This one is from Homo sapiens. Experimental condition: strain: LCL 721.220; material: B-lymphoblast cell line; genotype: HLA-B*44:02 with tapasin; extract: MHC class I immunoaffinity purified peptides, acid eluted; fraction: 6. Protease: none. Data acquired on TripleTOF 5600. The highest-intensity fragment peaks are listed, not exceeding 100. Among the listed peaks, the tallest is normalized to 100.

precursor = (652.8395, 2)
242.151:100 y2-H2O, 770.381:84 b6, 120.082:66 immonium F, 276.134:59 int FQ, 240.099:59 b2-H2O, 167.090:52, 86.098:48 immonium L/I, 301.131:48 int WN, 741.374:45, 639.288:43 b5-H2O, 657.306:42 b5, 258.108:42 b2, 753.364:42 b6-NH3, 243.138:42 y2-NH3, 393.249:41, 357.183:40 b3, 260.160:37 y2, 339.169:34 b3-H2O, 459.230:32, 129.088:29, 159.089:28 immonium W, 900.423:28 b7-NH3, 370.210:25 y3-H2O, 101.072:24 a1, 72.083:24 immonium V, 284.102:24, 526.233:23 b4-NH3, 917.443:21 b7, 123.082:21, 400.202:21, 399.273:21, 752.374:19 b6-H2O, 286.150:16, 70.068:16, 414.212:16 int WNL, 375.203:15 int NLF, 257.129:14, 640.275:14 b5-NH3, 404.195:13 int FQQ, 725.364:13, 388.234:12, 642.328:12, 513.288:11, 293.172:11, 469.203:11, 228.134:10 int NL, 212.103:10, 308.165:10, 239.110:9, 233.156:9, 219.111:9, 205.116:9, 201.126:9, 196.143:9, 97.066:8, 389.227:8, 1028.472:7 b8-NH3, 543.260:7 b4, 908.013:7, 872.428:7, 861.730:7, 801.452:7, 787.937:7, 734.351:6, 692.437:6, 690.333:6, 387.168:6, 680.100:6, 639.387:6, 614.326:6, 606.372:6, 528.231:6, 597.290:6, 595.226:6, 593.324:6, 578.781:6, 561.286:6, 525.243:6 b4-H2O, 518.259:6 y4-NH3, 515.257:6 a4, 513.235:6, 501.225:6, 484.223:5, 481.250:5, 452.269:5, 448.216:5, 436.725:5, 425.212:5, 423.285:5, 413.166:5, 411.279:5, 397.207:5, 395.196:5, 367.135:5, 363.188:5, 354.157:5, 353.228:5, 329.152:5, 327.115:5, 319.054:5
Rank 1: QEVWNLFQQI, confident, 99%
Mods: none
Molecular formula: C61H89N15O17
Intensity explained: 60%
Backbone bonds with an ion: 7 of 9
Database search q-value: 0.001
Protein: Phosphatidylinositol 4-kinase alpha (PI4KA, P42356)
Position in protein: 673-682
Precursor neutral mass: 1303.664 Da
Order taken from the database: Q1-E2, Q9-I10